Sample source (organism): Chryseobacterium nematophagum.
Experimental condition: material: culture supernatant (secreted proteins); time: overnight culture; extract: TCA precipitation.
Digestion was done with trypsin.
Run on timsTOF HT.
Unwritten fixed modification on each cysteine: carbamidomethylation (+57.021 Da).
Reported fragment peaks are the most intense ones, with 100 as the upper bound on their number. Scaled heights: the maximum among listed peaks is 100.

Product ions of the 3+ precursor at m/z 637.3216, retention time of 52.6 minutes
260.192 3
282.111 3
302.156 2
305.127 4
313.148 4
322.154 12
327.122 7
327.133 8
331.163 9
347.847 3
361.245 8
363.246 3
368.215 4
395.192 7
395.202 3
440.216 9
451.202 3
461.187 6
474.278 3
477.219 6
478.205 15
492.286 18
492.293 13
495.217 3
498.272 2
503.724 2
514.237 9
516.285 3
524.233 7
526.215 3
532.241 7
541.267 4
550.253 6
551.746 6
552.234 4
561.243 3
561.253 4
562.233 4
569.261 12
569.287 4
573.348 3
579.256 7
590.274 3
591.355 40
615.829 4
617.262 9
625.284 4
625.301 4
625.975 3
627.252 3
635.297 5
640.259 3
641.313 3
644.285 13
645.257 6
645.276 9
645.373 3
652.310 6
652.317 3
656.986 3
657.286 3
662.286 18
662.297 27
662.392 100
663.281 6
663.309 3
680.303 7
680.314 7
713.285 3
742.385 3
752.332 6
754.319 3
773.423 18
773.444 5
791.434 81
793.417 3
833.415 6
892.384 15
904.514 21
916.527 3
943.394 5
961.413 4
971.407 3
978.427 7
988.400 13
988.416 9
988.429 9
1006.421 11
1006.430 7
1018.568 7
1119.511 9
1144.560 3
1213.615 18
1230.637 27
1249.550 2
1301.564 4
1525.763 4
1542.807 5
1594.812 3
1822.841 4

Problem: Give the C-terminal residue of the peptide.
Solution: It is lysine (K).

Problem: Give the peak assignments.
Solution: {"361.245": "y3", "492.286": "y4", "591.355": "y5", "662.392": "y6", "791.434": "y7", "904.514": "y8", "1018.568": "y9", "1230.637": "y11", "615.829": "y11 2+", "478.205": "b3", "579.256": "b4", "680.303": "b5", "892.384": "b7", "1006.430": "b8", "1119.511": "b9", "474.278": "y4-H2O", "573.348": "y5-H2O", "645.373": "y6-NH3", "773.423": "y7-H2O", "1213.615": "y11-NH3", "461.187": "b3-NH3", "561.243": "b4-H2O", "562.233": "b4-NH3", "662.297": "b5-H2O", "663.281": "b5-NH3", "988.416": "b8-H2O", "1301.564": "b11-H2O", "322.154": "a2", "652.310": "a5", "978.427": "a8", "313.148": "internal-QTT-H2O", "327.133": "internal-PDN", "331.163": "internal-QTT", "440.216": "internal-PDNL"}

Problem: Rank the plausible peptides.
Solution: WYQTTPDNLEAVMTLK
Chance of being right: 99%

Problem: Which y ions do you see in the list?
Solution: y3, y4, y5, y6, y7, y8, y9 and y11.